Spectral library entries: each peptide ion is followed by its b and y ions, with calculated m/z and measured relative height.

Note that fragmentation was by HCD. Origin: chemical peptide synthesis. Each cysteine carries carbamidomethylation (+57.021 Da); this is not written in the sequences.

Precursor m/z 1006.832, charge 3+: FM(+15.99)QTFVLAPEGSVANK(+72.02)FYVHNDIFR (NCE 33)
175.119	42	y1
295.111	55	b2
322.187	22	y2
401.204	6	y6++
423.170	42	b3
435.271	34	y3
524.217	17	b4
550.298	18	y4
664.341	38	y5
762.883	9	y11++
770.354	8	b6
798.402	10	y12++
801.400	92	y6
847.936	9	y13++
883.438	7	b7
900.469	50	y7
919.963	15	y15++
1033.010	100	y17++
1063.532	73	y8
1068.529	31	y18++
1125.071	12	y19++
1174.605	9	y20++
1210.600	80	y9
1410.716	36	y10
1524.759	59	y11
1595.797	60	y12
1694.865	12	y13
1781.897	9	y14

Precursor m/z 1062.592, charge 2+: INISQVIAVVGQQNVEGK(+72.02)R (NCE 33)
175.119	28	y1
228.134	50	b2
341.218	19	b3
375.235	3	y2
428.250	17	b4
432.257	28	y3
556.309	8	b5
561.299	11	y4
655.377	24	b6
660.367	4	y5
768.461	6	b7
774.410	11	y6
839.499	7	b8
902.469	13	y7
938.567	4	b9
1087.549	100	y9
1186.617	93	y10
1285.686	48	y11
1356.723	88	y12
1469.807	73	y13
1568.875	23	y14
1696.934	7	y15
1783.966	9	y16

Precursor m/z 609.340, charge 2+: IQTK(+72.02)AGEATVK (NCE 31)
147.113	45	y1
242.150	100	b2
246.181	12	y2
336.190	1	b6++
338.187	12	y7++
343.198	23	b3
347.229	14	y3
418.266	13	y4
436.230	1	b8++
438.245	13	y8++
488.769	20	y9++
536.288	1	b10++
547.309	4	y5
552.798	2	y10++
604.330	51	y6
675.367	71	y7
800.415	4	b7
875.483	27	y8
972.500	2	b9
976.531	92	y9
1104.589	2	y10

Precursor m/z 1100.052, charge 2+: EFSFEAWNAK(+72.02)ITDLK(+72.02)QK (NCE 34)
147.113	28	y1
275.171	20	y2
277.118	58	b2
364.150	46	b3
475.287	83	y3
588.372	69	y4
703.398	57	y5
804.446	100	y6
897.378	12	b7
917.530	72	y7
1117.646	51	y8
1188.683	63	y9
1302.726	88	y10
1488.806	26	y11
1559.843	24	y12

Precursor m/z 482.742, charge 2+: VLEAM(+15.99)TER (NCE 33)
175.119	56	y1
213.160	40	b2
304.162	14	y2
405.209	17	y3
433.208	6	y7++
552.245	13	y4
623.282	54	y5
752.324	100	y6
865.408	27	y7

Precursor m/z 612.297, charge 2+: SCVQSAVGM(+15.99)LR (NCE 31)
175.119	49	y1
248.070	1	b2
288.203	8	y2
296.168	2	y5++
347.138	1	b3
435.238	6	y3
439.232	1	y8++
475.197	1	b4
488.766	2	y9++
492.260	58	y4
568.781	4	y10++
591.328	29	y5
662.365	54	y6
749.397	100	y7
877.456	95	y8
976.524	48	y9

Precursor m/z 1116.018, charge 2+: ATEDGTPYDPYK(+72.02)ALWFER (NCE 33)
173.092	6	b2
175.119	12	y1
302.135	2	b3
304.162	6	y2
417.162	5	b4
451.230	12	y3
474.183	2	b5
575.231	4	b6
637.309	14	y4
641.335	5	y9++
672.284	1	b7
750.393	10	y5
821.430	19	y6
828.906	3	y12++
1021.547	9	y7
1184.610	5	y8
1281.663	100	y9
1396.690	16	y10
1410.606	1	b12
1559.753	6	y11
1656.806	43	y12
1757.853	1	y13
1814.875	1	y14

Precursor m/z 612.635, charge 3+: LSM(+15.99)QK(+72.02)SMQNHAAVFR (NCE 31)
175.119	42	y1
201.123	25	b2
322.187	16	y2
338.670	3	b5++
348.159	12	b3
350.698	4	y6++
382.186	4	b6++
407.720	11	y7++
421.256	8	y3
447.707	3	b7++
471.749	6	y8++
476.217	13	b4
492.293	44	y4
537.269	25	y9++
563.330	66	y5
580.785	59	y10++
672.805	14	b11++
676.333	10	b5
680.843	100	y11++
700.389	31	y6
708.324	2	b12++
744.872	29	y12++
757.858	2	b13++
814.432	27	y7
818.390	9	y13++
861.906	3	y14++
894.406	6	b7
942.490	22	y8
1022.465	1	b8
1073.531	6	y9
1160.563	14	y10
1360.679	1	y11